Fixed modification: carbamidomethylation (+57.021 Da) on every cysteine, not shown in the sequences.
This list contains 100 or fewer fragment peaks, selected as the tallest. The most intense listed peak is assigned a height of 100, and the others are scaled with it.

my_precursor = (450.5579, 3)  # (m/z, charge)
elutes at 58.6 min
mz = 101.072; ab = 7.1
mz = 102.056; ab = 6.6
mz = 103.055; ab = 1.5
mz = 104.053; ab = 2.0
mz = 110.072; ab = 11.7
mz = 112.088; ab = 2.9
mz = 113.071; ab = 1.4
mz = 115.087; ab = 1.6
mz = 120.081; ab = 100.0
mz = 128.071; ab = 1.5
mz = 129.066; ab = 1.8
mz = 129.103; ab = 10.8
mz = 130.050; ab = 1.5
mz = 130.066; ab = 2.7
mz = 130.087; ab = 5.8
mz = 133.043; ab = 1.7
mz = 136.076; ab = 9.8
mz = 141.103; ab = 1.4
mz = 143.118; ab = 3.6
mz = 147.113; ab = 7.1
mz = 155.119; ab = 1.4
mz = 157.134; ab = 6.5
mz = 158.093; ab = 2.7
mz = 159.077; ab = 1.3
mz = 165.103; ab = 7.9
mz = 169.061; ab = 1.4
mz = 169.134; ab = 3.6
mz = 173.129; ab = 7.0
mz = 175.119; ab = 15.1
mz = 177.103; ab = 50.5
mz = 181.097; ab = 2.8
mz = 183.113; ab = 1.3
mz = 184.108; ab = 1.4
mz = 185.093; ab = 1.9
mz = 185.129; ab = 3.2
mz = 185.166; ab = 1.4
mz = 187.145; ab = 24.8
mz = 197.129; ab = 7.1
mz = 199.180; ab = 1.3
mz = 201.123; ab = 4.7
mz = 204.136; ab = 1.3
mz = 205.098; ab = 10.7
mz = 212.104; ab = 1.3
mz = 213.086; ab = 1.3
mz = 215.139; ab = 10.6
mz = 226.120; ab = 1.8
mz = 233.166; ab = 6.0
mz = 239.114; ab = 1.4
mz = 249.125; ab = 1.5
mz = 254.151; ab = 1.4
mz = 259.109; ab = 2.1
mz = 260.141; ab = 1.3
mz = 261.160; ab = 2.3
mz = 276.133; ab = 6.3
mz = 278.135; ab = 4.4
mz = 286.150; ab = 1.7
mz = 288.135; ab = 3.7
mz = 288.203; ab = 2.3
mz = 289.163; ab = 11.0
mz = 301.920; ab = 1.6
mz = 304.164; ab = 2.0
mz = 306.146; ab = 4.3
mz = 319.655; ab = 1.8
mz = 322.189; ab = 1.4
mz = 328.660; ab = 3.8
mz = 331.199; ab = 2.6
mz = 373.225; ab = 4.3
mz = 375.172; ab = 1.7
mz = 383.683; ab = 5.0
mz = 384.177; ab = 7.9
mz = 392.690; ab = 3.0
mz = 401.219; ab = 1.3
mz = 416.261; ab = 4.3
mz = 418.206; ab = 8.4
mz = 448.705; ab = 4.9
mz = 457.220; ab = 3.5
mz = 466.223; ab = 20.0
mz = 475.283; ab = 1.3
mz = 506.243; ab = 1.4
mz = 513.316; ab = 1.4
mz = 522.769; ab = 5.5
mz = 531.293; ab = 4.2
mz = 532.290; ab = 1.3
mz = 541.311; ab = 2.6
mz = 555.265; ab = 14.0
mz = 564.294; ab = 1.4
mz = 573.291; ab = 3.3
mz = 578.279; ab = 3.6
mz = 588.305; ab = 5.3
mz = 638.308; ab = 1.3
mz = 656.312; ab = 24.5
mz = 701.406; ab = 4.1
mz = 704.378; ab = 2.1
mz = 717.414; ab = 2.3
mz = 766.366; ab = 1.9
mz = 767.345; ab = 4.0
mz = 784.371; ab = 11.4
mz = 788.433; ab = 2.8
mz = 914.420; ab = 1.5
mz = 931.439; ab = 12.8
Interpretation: GFTLFQTHENR 99%
Monoisotopic mass: 1348.6524 Da; Error: -0.4 ppm; Intensity explained: 71%; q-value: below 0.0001; From protein: Dual specificity protein kinase CLK3 (CLK3, P49761)
Peak identities:
- 101.072: Imm-Q
- 102.056: Imm-E
- 110.072: Imm-H
- 112.088: Imm-R-NH3
- 120.081: Imm-F
- 158.093: y1-NH3
- 175.119: y1
- 177.103: a2
- 187.145: internal TL-CO
- 197.129: internal TL-H2O
- 205.098: b2
- 215.139: internal TL
- 233.166: internal LF-CO
- 239.114: internal TH
- 249.125: internal FT
- 261.160: internal LF
- 276.133: internal FQ
- 278.135: y4(2+)
- 288.135: b3-H2O
- 289.163: y2
- 306.146: b3
- 319.655: y5-H2O(2+)
- 328.660: y5(2+)
- 383.683: y6-H2O(2+)
- 384.177: y6-NH3(2+)
- 392.690: y6(2+)
- 401.219: b4-H2O
- 418.206: y3
- 457.220: y7-H2O(2+)
- 466.223: y7(2+)
- 522.769: y8(2+)
- 555.265: y4
- 573.291: y9(2+)
- 638.308: y5-H2O
- 656.312: y5
- 766.366: y6-H2O
- 767.345: y6-NH3
- 784.371: y6
- 914.420: y7-NH3
- 931.439: y7

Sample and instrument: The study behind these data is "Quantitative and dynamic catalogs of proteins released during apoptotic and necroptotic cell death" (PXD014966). Sample source (organism): Homo sapiens. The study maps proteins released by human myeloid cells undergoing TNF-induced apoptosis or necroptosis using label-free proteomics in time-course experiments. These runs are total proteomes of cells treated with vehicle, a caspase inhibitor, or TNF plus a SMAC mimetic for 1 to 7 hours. Experimental condition: time: 7 h; method: label-free. Digestion: trypsin. Fragmentation | HCD.